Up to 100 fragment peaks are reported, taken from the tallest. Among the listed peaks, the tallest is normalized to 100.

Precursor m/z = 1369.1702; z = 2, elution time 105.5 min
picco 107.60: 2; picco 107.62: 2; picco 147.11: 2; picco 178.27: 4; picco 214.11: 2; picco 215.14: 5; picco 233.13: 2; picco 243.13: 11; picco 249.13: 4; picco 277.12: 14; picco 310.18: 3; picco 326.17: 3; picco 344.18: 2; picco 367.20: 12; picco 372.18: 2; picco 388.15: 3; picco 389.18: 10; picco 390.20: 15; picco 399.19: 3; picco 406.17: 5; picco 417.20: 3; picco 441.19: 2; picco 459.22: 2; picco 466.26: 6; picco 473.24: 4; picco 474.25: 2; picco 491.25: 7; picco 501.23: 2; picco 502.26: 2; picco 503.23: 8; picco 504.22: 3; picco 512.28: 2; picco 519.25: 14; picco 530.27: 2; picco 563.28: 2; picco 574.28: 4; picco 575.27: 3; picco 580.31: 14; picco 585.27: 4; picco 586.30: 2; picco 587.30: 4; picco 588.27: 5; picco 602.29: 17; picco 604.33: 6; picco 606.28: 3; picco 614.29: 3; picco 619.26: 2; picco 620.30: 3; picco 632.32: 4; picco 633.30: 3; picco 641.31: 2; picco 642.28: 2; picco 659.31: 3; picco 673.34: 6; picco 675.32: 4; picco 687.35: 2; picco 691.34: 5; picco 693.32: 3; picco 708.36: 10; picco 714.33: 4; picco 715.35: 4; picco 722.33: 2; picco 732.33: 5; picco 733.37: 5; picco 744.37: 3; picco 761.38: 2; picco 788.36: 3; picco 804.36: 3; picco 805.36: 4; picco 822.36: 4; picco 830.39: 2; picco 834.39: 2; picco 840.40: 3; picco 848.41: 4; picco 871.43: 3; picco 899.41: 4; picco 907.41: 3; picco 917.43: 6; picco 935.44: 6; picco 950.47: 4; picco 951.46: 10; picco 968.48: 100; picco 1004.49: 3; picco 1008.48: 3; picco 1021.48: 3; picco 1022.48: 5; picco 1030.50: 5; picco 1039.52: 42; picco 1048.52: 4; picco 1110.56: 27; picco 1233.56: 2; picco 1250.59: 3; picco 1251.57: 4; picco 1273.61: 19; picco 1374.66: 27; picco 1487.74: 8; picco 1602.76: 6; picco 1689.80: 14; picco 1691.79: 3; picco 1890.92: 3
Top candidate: LEFELTDSLSDITYAAPYQNVGYK
Confidence: 0.99
Formula: C125H185N27O42
Calculated monoisotopic mass: 2736.3170 Da
Precursor mass error: +3.2 ppm
Explained intensity: 71%
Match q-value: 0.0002
Stretches of unproven order: L1-E2
Peak labels:
y1 147.11
y2 310.18
y3 367.20
y4 466.26
y5 580.31
y6 708.36
y7 871.43
y8 968.48
y9 1039.52
y10 1110.56
y11 1273.61
y12 1374.66
y13 1487.74
y13^2 744.37
y14 1602.76
y15 1689.80
b2 243.13
b3 390.20
b4 519.25
b5 632.32
b6 733.37
b7 848.41
b8 935.44
b9 1048.52
b11 1250.59
y5-NH3 563.28
y6-NH3 691.34
y8-NH3 951.46
y9-NH3 1022.48
b4-H2O 501.23
b7-H2O 830.39
b8-H2O 917.43
b9-H2O 1030.50
a2 215.14
a5 604.33
internal EF 277.12
internal PYQ 389.18
internal LTDS 417.20
internal PYQNV 602.29
internal PYQNVG 659.31

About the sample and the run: Conditions of this sample: organism: Saccharomyces cerevisiae. Digestion was done with trypsin. Peptide fragmentation: HCD.